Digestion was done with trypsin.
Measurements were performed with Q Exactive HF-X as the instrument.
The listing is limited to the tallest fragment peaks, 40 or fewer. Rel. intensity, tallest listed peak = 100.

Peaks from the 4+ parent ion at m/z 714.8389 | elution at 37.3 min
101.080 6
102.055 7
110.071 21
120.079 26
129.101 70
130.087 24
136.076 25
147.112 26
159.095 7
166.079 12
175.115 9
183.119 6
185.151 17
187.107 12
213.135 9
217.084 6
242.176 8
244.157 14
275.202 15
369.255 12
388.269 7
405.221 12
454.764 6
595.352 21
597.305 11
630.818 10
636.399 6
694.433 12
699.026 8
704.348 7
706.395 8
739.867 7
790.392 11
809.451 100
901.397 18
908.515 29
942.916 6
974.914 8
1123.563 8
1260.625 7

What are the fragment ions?
| m/z | ion |
|---|---|
| 147.11 | y1+ |
| 636.40 | y5+ |
| 1123.56 | y9+ |
| 1260.63 | y10+ |
| 630.82 | y10++ |
| 704.35 | y11++ |
| 739.87 | y12++ |
| 790.39 | y13++ |
| 901.40 | y14++ |
| 974.91 | y15++ |
| 369.26 | b3+ |
| 595.35 | b5+ |
| 694.43 | b6+ |
| 809.45 | b7+ |
| 908.52 | b8+ |
| 454.76 | b8++ |
| 129.10 | y1-H2O+ |
| 130.09 | y1-NH3+ |
| 942.92 | y15-CH4SO++ |
| 102.06 | Imm-E |
| 110.07 | Imm-H |
| 120.08 | Imm-F |

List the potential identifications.
LVRPEVDVM(+15.99)C(+119.00)TAFHDNEETFLKK
Chance of being right: 0.90
Close rivals: n/a

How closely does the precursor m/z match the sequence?
Calc. m/z 714.8396, error -1.0 ppm.